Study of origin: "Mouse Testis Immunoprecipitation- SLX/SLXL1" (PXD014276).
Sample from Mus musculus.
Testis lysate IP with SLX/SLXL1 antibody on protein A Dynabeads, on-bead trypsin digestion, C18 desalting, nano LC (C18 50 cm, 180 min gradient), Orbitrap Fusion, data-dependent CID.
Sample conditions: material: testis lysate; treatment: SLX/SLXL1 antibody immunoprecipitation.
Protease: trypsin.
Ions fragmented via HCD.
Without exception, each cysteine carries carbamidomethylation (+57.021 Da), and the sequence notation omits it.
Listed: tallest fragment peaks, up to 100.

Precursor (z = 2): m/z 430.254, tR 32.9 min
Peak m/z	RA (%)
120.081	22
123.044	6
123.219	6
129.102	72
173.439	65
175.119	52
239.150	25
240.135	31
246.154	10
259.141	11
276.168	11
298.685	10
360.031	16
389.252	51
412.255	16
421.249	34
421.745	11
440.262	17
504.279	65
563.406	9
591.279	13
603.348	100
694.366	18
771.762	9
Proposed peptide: QKVDLTR
Posterior probability: 99%
PTMs: none | Calculated monoisotopic mass: 858.4923 Da | Intensity explained: 57% | Bonds covered: 5 of 6 | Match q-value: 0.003 | Measured neutral mass: 858.493 Da | Order not fixed by the main ion series: Q1-K2
Marked peaks: [(175.119, "y1"), (239.150, "b2-18"), (240.135, "b2-17"), (259.141, "y2-17"), (276.168, "y2"), (389.252, "y3"), (421.249, "precursor-18(2+)"), (421.745, "precursor-17(2+)"), (504.279, "y4"), (603.348, "y5")]